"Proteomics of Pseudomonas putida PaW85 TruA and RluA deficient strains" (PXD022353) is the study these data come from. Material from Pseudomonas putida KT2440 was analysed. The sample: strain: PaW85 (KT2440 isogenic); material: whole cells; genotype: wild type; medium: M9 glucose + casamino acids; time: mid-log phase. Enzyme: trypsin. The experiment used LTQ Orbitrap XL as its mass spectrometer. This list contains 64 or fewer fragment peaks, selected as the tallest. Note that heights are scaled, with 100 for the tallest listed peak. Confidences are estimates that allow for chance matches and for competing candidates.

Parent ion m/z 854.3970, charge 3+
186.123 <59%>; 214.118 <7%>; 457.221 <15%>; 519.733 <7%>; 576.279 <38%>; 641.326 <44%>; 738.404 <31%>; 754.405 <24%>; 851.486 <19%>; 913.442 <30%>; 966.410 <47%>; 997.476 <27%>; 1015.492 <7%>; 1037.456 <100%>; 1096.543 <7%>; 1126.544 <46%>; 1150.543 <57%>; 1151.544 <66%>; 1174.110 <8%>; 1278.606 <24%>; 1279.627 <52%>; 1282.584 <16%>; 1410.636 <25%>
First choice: ERGYDVGFNLMQIANC(cam)SESEIK isolated at M+1
Assignment confidence: low
Neutral mass: 2560.169 Da (M+1 peak)
Identified fragments: 519.733 b_9++, 576.279 b_10++, 966.410 y_8+, 1037.456 y_9+, 1150.543 y_10+, 1151.544 b_10+, 1278.606 y_11+, 1282.584 b_11+, 1410.636 b_12+